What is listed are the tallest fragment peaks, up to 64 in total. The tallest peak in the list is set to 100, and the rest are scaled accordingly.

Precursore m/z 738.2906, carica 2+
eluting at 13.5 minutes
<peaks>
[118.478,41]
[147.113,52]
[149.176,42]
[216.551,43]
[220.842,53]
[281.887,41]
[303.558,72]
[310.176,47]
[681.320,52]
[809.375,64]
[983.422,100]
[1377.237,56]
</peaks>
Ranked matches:
  SEM(ox)EC(pam)QNQEYK, 0.99
Modifications: oxidation on M3 and propionamide on C5
Molecular formula: C58H90N16O25S2
Monoisotopic mass: 1474.5704 Da
Share of listed intensity explained: 48%
Bonds covered: 5 of 10
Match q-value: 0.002
Neutral mass: 1474.567 Da
Order taken from the database: S1-E4, N7-E9
Interpreted peaks: 147.11 = y1, 310.18 = y2, 681.32 = y5, 809.38 = y6, 983.42 = y7

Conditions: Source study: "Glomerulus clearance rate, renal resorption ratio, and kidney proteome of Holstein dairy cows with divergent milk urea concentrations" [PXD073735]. organism=Bos taurus. Conditions of this sample: strain: German Holstein; material: kidney cortex and medulla; medium: total mixed ration, 15% crude protein. The proteins had been digested by trypsin. Note that the instrument was Q Exactive HF.